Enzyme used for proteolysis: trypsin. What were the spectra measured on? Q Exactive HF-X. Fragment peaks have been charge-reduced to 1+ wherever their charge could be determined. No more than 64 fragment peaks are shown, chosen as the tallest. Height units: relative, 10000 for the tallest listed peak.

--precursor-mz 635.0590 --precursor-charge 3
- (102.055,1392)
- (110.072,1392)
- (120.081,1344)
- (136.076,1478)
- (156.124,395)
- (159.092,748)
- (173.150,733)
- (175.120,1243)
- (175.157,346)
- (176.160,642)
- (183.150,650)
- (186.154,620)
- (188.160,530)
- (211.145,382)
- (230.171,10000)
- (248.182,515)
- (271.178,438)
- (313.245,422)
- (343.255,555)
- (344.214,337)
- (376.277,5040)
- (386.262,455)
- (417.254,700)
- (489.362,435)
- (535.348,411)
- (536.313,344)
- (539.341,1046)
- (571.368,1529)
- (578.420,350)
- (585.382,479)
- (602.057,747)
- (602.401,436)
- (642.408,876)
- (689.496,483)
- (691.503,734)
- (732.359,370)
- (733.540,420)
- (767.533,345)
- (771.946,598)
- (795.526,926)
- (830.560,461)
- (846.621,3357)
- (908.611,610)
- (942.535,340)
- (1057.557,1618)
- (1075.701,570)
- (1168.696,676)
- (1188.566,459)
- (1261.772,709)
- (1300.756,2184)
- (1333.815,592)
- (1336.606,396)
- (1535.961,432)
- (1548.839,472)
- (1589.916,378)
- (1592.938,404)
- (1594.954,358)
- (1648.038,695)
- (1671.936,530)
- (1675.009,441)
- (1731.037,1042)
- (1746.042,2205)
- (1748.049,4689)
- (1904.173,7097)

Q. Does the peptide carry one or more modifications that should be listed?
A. Yes. Modification entry: a TMT 6/10/11-plex tag on the N-terminus, succinylation on K2, a TMT 6/10/11-plex tag on K8 and a TMT 6/10/11-plex tag on K9.

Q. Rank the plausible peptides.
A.
1. [+229.1629]-LK[+100.0160]AWNDIK[+229.1629]K[+229.1629] [0.90]

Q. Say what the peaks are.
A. 376.277 y1, 733.540 y2, 846.621 y3, 1075.701 y5, 1261.772 y6, 343.255 b1, 571.368 b2, 642.408 b3, 942.535 b5, 1057.557 b6, 159.092 imm. W, 230.171 tag ion

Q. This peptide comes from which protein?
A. Large ribosomal subunit protein uL4 (RPL4, P36578), residues 174 to 182.